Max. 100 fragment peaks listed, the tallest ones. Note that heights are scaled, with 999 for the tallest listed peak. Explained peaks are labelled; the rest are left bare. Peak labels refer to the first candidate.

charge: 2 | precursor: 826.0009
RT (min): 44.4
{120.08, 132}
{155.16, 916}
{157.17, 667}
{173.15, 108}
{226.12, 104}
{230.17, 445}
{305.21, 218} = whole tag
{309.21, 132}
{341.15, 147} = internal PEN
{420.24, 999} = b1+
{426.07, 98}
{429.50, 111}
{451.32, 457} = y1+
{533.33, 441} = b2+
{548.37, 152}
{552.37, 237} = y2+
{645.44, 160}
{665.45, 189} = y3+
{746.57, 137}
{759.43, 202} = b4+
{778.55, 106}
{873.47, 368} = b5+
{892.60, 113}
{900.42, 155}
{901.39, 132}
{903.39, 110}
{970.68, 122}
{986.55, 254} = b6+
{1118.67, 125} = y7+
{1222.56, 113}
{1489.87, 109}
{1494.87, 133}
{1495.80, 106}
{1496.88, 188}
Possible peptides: {"[TMTpro]-DLPENLLTK[TMTpro]": "near certain"}
Chemical formula: C62[13C]14H129N13[15N]4O22
Calculated monoisotopic mass: 1649.9849 Da
Precursor mass error: +1.4 ppm
Matched intensity: 44%
Bond coverage: 7 of 8
Neutral mass: 1649.987 Da
Order taken from the database: P3-E4

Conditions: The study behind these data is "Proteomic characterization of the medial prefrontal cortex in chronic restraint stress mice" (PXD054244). The material is from Mus musculus. Experimental condition: material: medial prefrontal cortex. Digestion enzyme: trypsin. The data come from Orbitrap Fusion Lumos.